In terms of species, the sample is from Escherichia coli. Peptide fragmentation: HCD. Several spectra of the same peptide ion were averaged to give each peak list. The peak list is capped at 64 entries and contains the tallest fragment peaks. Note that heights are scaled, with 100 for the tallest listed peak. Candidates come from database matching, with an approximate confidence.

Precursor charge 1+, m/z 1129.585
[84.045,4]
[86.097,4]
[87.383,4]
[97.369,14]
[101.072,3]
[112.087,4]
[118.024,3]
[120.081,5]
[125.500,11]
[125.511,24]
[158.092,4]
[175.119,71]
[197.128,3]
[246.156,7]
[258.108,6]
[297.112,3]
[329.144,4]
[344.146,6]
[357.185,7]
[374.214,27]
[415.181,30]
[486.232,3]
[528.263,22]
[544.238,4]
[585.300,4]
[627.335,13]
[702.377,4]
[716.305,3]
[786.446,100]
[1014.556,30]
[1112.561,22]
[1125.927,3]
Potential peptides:
* DIDALVEQAR (confidence 0.99)
Elemental formula: C47H80N14O18
Calculated mass: 1128.5775 Da
Species: Escherichia coli
Fragment ions:
175.12	y1
246.16	y2
374.21	y3
786.45	y7
1014.56	y9
344.15	b3
415.18	b4
528.26	b5
627.34	b6
585.30	y5-NH3
1112.56	p-NH3
258.11	internal-EQ
329.14	internal-EQA
84.05	E-H2O immonium
86.10	L/I immonium
101.07	Q immonium
112.09	R-NH3 immonium